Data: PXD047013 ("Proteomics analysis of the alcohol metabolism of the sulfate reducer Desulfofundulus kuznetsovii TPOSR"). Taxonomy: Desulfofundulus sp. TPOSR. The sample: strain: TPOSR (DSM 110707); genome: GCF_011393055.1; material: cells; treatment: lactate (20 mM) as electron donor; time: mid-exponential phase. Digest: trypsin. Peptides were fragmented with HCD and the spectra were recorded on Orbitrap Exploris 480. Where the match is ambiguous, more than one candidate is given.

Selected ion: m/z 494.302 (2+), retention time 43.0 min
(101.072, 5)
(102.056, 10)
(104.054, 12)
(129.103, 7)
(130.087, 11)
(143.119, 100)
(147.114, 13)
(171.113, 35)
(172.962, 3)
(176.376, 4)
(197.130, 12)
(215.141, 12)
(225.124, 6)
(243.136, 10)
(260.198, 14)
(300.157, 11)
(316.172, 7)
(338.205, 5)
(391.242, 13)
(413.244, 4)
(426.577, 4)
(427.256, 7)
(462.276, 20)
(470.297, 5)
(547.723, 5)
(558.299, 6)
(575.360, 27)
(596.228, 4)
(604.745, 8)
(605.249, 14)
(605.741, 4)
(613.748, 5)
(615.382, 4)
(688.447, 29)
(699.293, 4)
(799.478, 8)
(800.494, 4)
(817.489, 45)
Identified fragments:
  102.056 Imm-E
  104.054 Imm-M
  129.103 y1-H2O
  130.087 y1-NH3
  143.119 a2
  147.114 y1
  171.113 b2
  215.141 internal LE-CO
  225.124 internal LE-H2O
  243.136 internal LE
  260.198 y2
  300.157 b3
  316.172 internal LAM
  391.242 y3
  413.244 b4
  427.256 internal ELLA
  462.276 y4
  575.360 y5
  688.447 y6
  799.478 y7-H2O
  817.489 y7
Candidates, best first:
#1 GLELLAMLK (99%)
PTMs: none | Theoretical neutral mass: 986.5834 Da | Explained intensity: 81% | Bond coverage: 7 of 8 | Source protein: Adenylylsulfate reductase subunit A (SAMN02745219_03058, A0A1M6L506) | Measured neutral mass: 986.589 Da